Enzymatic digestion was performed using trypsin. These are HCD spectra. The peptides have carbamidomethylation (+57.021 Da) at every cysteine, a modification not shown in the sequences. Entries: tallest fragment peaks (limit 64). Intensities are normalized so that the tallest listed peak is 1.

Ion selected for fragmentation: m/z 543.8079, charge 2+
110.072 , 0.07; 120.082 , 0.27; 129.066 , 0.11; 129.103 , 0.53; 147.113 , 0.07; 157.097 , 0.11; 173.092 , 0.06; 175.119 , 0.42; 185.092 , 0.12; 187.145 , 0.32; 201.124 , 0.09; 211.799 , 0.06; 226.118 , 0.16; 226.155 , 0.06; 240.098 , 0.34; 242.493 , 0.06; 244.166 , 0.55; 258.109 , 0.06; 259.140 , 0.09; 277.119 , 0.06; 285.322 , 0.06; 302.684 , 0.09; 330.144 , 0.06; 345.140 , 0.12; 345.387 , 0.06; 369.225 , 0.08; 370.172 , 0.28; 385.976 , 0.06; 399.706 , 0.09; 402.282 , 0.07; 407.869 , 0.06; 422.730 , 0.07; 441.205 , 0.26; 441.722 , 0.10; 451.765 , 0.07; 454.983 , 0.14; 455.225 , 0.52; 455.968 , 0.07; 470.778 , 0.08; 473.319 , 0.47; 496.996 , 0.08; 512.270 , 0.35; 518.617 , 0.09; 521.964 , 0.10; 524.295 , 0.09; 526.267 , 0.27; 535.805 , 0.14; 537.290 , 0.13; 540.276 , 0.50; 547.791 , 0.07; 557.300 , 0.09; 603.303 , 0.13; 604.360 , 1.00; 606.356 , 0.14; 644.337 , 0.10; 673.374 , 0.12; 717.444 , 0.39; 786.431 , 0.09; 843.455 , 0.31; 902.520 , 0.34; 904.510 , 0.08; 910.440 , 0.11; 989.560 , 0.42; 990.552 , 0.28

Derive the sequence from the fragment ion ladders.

Neutral precursor mass: 1085.601 Da, from m/z 543.8079 at charge 2+.

For the y series, read from the C-terminus and start from water plus a proton (19.018):
y1 175.119: +156.101 = R
y3 402.282: +227.163 = a gap that could be K + V
y4 473.319: +71.037 = A
y5 604.360: +131.041 = M
y6 717.444: +113.084 = L/I
y8 902.520: +185.076 = a gap that could be A + N, or G + Q
y9 989.560: +87.040 = S
From the last y ion to the whole peptide (MH+): 97.05 = P

In the b series, reading runs from the N-terminus and begins at a proton (1.007):
b2 185.092: +184.085 = a gap that could be P + S
b4 370.172: +185.080 = a gap that could be A + N, or G + Q

These steps get as far as PS<185.080>LMA<227.163>R, leaving the gaps open. L = Leu or Ile.

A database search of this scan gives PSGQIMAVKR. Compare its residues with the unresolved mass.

185.080 Da is GQ, whose residues add up to 185.080.
227.163 Da is VK, whose residues add up to 227.163.
Whole peptide: calculated 1085.602 Da, measured 1085.601.

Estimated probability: 0.99
Peaks accounted for: {"a2": 157.097, "y1": 175.119, "b2": 185.092, "y5^2+": 302.684, "b4": 370.172, "y3": 402.282, "y8^2+": 451.765, "y4": 473.319, "y5": 604.360, "y6": 717.444, "y8": 902.520, "y9": 989.560}